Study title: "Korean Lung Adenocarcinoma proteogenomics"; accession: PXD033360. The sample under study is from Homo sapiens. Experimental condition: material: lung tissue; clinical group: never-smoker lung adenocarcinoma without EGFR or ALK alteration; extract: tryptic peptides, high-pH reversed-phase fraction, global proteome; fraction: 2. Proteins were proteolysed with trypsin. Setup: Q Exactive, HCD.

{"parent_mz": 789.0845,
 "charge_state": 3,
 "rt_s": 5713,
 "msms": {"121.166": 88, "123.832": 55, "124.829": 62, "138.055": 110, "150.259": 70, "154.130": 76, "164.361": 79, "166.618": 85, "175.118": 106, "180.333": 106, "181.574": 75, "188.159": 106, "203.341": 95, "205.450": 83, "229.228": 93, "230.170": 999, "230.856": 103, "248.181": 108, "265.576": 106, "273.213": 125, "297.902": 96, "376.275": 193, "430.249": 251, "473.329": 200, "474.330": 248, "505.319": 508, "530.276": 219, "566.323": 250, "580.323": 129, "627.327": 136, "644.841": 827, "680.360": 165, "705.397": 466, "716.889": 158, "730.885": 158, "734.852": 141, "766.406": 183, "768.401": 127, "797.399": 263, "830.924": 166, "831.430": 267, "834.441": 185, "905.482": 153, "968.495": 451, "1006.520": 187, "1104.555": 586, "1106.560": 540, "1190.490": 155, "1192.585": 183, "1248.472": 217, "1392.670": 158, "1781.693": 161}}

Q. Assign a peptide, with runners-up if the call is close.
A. [TMT6plex]-AEGK[TMT6plex]EGEEATAEAEEK[TMT6plex] (confident)

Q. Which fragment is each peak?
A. 376.275 y1, 505.319 y2, 705.397 y4, 834.441 y5, 905.482 y6, 1006.520 y7, 1392.670 y11, 968.495 y14++, 430.249 b2, 580.323 b7++, 644.841 b8++, 680.360 b9++, 730.885 b10++, 766.406 b11++, 830.924 b12++, 530.276 y8-H2O++, 273.213 a1, 230.170 whole tag, 831.430 b12++ isotope

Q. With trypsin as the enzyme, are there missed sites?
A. 1, C-terminal to K4.

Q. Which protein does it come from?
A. Protein flightless-1 homolog (FLII, Q13045), residues 959 to 974.

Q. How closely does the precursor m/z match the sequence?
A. By calculation the m/z is 789.0828, which means an error of +2.2 ppm.